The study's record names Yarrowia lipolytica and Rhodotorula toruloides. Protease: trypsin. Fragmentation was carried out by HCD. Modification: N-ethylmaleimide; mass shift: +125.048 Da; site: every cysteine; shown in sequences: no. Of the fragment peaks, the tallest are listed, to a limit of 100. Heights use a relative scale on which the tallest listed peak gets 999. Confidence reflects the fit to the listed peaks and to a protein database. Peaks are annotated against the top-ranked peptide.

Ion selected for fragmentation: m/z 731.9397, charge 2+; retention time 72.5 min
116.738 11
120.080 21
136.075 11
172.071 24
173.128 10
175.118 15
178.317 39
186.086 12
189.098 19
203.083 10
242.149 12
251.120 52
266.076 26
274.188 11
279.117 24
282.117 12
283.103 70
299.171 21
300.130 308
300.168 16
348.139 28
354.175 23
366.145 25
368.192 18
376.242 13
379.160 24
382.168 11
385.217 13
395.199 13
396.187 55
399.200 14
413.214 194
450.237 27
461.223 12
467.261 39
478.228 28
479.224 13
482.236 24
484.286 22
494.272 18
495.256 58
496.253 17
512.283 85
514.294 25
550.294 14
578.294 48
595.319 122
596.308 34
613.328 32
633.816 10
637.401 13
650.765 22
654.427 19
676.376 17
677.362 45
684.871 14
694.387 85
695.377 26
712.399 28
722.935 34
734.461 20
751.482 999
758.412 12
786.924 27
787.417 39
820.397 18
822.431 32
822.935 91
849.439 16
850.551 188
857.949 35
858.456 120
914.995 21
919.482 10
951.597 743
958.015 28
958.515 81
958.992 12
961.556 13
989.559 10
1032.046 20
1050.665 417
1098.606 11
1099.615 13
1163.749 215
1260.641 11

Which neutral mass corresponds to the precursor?
From (m/z − 1.00728) × 2 we get 1461.865 Da.

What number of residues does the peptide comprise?
The peptide has 14 residues.

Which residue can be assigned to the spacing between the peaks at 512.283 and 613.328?
A difference of 101.045 is observed; it matches threonine (T), residue mass 101.048.

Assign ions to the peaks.
y1+ +R 175.118, y2+ +V 274.188, y6+ 654.427, y7+ +P 751.482, y7++ 376.242, y8+ +V 850.551, y9+ +T 951.597, y10+ +V 1050.665, y11+ +L 1163.749, b2+ +NG 172.071, b3+ +Q 300.130, b4+ +L 413.214, b5+ +V 512.283, b6+ +T 613.328, b7+ +V 712.399, y6-NH3+ 637.401, y7-NH3+ 734.461, b3-H2O+ 282.117, b3-NH3+ 283.103, b4-H2O+ 395.199, b4-NH3+ 396.187, b5-H2O+ 494.272, b5-NH3+ 495.256, b6-H2O+ 595.319, b6-NH3+ 596.308, b7-H2O+ 694.387, b7-NH3+ 695.377, a4+ 385.217, a5+ 484.286, parent-H2O++ 722.935, GQ internal 186.086, QL internal 242.149, GQL internal 299.171

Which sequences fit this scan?
NGQLVTVPPALVVR
Probability correct: 99%